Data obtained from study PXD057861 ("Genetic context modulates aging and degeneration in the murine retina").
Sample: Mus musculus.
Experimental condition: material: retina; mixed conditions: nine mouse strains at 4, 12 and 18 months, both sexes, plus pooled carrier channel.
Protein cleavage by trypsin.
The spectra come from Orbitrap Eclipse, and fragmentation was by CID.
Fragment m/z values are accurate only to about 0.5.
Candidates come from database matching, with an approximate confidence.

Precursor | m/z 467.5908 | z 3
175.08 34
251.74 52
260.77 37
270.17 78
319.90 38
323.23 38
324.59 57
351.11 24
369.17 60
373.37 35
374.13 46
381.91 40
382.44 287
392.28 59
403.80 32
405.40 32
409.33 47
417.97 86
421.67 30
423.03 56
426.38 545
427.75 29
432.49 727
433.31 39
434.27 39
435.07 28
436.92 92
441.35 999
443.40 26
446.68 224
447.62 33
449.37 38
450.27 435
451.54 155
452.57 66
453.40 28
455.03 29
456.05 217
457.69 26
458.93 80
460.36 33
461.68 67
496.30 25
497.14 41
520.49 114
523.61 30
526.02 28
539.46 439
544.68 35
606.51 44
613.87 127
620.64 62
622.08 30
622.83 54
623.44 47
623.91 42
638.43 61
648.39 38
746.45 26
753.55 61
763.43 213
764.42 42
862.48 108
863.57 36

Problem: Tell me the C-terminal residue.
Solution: R = arginine.

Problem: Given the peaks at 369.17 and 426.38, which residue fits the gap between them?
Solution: Difference 57.21, in line with glycine (G) (residue mass 57.02).

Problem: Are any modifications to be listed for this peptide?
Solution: Yes. Present: a TMTpro tag on the N-terminus.

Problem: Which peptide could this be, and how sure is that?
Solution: {"[+304.2071]-SQQDVLGGHR": "very strong, 99%"}

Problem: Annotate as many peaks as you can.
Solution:
- 441.35: y8^2
- 426.38: y4
- 539.46: y5
- 382.44: b4^2
- 763.43: b4
- 613.87: b9^2
- 520.49: b2
- 862.48: b5
- 753.55: y7
- 638.43: y6
- 369.17: y3
- 392.28: b1
- 764.42: b4+i
- 648.39: b3
- 863.57: b5+i
- 175.08: y1

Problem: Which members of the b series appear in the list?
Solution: b1, b2, b3, b4, b5 and b9.

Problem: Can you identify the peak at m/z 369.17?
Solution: For m/z 369.17, the assignment is y3: the last 3 residues (GHR), charge 1+.

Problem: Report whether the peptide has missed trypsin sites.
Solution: None were missed.